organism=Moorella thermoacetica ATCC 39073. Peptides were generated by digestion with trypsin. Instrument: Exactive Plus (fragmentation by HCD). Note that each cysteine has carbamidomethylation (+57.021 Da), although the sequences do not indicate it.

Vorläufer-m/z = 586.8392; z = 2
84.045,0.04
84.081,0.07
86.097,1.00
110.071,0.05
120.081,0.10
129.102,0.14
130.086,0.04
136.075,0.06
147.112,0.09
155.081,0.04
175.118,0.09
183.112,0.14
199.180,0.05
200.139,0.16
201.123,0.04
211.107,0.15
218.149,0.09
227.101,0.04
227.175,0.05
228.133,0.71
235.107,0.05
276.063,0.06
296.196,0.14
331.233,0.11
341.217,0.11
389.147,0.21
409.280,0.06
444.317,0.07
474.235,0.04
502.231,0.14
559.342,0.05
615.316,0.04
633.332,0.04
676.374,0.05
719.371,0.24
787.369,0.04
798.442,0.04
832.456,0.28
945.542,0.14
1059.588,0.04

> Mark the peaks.
147.112 is y1; 218.149 is y2; 331.233 is y3; 444.317 is y4; 559.342 is y5; 719.371 is y6; 832.456 is y7; 945.542 is y8; 1059.588 is y9; 228.133 is b2; 341.217 is b3; 129.102 is y1-H2O; 130.086 is y1-NH3; 201.123 is y2-NH3; 211.107 is b2-NH3; 200.139 is a2; 199.180 is int IL-CO; 227.175 is int IL; 276.063 is int CD; 389.147 is int LCD; 502.231 is int ILCD; 84.081 is imm(K-NH3); 86.097 is imm(L/I)

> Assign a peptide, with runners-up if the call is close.
LNILCDILAK
ID confidence: near certain
Lower-ranked matches: none found

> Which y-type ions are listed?
y1, y2, y3, y4, y5, y6, y7, y8 and y9.

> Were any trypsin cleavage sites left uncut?
No missed sites.

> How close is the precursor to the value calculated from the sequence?
A theoretical m/z of 586.8390 puts the error at +0.3 ppm.

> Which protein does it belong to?
Lon protease (lon, Q2RL28), residues 187 to 196; it is shared, with other genes numbering 1.